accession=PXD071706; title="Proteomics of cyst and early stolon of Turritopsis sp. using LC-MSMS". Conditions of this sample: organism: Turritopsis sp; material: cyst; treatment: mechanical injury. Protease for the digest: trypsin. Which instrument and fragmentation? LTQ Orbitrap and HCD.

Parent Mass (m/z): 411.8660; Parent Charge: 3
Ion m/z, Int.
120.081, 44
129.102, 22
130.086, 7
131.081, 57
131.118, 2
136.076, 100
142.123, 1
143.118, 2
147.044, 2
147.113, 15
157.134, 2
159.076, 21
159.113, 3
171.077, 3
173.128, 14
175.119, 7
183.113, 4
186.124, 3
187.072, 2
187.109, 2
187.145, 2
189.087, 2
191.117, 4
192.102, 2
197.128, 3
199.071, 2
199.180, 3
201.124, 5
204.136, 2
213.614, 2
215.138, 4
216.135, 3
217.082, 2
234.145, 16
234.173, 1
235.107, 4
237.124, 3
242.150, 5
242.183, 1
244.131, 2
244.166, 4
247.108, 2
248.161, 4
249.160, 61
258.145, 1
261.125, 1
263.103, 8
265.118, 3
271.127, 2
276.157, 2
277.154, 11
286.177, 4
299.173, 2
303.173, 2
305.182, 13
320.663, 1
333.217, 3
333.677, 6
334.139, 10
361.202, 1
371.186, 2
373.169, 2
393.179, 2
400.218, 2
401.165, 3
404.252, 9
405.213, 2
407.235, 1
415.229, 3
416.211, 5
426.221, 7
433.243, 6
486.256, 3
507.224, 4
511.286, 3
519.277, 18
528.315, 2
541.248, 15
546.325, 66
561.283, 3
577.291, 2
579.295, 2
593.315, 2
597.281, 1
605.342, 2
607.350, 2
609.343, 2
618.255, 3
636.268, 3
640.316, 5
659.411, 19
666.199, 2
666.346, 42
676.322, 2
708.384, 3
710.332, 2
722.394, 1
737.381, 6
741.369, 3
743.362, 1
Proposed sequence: ESIYTVDGGHR
Estimated probability: 50%
Also possible: ESLYTVDGGHR (confidence 50%)
Fragment ions, assuming the first:
imm Y	136.076
y1	175.119
a2	189.087
b2-H2O	199.071
y4++	213.614
b2	217.082
y5++	271.127
y6++	320.663
y7++	371.186
y4	426.221
y5	541.248
y6	640.316
y7	741.369